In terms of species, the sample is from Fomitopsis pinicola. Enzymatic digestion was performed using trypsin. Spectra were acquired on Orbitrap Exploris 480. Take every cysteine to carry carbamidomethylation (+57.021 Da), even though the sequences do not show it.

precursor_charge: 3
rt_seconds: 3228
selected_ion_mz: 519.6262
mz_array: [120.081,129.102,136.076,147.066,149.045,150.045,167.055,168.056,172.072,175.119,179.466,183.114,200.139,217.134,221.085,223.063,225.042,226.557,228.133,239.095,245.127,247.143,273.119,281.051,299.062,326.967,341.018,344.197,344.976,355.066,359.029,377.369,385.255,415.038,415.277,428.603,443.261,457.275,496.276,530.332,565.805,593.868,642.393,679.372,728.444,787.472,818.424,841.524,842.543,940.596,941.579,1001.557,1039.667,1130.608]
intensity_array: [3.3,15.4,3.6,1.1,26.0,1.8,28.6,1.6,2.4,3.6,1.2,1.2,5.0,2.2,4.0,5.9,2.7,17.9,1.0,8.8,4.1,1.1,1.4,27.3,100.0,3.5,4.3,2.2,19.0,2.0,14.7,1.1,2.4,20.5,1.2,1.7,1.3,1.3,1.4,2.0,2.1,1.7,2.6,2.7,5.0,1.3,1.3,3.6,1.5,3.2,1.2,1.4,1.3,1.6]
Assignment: AKNLEDVEKELLR (0.90)
Modified residues: none
Precursor mass error: -0.1 ppm
Explained intensity: 6%
Bonds covered: 6 of 12
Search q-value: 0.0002
Measured neutral mass: 1555.857 Da
Order not fixed by the main ion series: A1-K2, N3-L4, D6-V7, E8-K9, E10-L12
Ion assignments: y1 at 175.119, b2-NH3 at 183.114, b2 at 200.139, y4 at 530.332, y9^2 at 565.805, y11^2 at 679.372, y6 at 787.472, y8 at 1001.557, y9 at 1130.608
Another precursor seems to contribute: NGTPFVVLGTGKPLR (3+), giving b2 at 172.072, b3 at 273.119, y3 at 385.255, y7 at 728.444, y8 at 841.524, y9 at 940.596, y10 at 1039.667